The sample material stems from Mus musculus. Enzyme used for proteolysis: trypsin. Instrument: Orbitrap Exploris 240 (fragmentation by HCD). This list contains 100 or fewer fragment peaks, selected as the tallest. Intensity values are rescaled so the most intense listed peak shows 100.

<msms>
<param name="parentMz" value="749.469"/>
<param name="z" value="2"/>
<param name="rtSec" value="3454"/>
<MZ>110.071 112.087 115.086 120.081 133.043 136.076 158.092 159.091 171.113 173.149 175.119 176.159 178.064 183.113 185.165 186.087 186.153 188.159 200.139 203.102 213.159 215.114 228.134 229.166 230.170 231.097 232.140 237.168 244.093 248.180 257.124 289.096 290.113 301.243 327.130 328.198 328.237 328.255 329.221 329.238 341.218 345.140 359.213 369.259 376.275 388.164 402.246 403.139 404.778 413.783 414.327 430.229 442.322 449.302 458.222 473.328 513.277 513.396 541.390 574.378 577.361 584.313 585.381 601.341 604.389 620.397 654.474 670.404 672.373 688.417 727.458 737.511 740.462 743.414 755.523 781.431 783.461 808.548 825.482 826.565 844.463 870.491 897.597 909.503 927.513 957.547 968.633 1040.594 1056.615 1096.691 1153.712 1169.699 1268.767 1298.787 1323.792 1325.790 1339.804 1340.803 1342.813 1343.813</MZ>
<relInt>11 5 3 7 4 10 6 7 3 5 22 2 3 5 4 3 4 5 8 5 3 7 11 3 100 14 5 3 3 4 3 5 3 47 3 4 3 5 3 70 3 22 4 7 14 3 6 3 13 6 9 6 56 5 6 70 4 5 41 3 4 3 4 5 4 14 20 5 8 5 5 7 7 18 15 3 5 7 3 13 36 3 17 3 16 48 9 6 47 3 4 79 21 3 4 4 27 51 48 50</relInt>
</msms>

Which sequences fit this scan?
(tmt)-VIVLTAAAQGIGR [high]

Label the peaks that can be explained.
230.170: cleaved tag | 1169.699: y12 | 329.238: b1 | 442.322: b2 | 957.547: y10 | 301.243: a1 | 1056.615: y11 | 541.390: b3 | 844.463: y9 | 175.119: y1 | 654.474: b4 | 743.414: y8 | 897.597: b7 | 755.523: b5 | 826.565: b6 | 228.134: internal-GIG | 968.633: b8 | 414.327: a2 | 672.373: y7 | 737.511: b5-H2O | 740.462: precursor-H2O^2+ | 215.114: y2-NH3 | 808.548: b6-H2O | 402.246: y4 | 158.092: y1-NH3 | 601.341: y6 | 513.396: a3 | 112.087: imm. R-NH3 | 232.140: y2 | 1153.712: b10 | 185.165: internal-IV-CO | 328.198: y3-NH3 | 513.277: y5-NH3 | 1096.691: b9 | 257.124: internal-AQG | 171.113: internal-GI | 213.159: internal-IV | 584.313: y6-NH3 | 186.087: internal-QG

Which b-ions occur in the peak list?
b1, b2, b3, b4, b5, b6, b7, b8, b9 and b10.

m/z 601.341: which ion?
m/z 601.341 is assigned as y6, that is, the last 6 residues (AQGIGR), charge 1+.

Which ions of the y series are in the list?
y1, y2, y4, y6, y7, y8, y9, y10, y11 and y12.

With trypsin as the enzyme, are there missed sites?
No missed cleavages.